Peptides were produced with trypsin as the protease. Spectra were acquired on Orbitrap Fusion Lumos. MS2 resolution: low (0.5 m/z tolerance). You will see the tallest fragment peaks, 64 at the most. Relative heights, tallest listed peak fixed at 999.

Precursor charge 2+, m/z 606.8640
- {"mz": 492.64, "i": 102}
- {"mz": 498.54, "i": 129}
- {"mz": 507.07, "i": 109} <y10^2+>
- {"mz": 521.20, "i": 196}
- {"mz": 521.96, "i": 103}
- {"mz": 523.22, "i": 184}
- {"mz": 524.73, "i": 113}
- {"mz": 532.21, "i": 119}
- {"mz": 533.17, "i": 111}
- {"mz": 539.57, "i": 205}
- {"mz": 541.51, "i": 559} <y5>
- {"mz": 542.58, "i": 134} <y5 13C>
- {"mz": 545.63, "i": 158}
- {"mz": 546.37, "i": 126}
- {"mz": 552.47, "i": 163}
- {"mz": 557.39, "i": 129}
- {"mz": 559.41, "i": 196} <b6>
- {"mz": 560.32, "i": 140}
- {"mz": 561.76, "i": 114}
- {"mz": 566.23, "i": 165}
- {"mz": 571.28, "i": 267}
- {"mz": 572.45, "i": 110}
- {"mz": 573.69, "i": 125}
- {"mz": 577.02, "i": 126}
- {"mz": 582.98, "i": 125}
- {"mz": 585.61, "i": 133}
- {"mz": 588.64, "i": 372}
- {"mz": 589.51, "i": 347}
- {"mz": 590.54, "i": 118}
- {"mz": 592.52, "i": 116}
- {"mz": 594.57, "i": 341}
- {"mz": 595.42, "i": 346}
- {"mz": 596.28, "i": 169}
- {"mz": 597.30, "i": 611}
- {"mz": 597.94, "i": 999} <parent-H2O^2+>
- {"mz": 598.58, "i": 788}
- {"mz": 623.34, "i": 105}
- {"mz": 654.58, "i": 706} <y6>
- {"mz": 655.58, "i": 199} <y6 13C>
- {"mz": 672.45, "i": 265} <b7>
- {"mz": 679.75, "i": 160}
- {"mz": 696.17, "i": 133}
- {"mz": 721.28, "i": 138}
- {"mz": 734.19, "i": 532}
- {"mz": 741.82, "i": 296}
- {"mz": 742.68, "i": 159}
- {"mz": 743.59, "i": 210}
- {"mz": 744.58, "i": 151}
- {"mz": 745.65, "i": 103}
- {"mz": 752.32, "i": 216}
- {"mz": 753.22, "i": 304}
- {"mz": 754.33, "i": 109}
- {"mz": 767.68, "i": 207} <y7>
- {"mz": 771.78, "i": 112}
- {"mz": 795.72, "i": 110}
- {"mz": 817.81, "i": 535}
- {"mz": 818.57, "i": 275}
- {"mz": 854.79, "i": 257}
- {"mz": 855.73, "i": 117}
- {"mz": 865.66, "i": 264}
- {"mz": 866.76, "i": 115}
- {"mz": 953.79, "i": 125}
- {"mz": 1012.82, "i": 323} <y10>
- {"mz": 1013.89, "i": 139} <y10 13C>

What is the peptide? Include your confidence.
AESASLLPIIAK
ID confidence: 99%

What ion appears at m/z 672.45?
For m/z 672.45, the assignment is b7: the first 7 residues (AESASLL), charge 1+.

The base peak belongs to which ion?
The ion at m/z 597.94 is parent-H2O^2+, corresponding to the whole peptide after loss of water.

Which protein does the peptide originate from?
AP2/ERF domain-containing protein (SELMODRAFT_440731, D8RDZ9), residues 595 to 606.

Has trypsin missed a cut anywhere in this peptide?
It has none.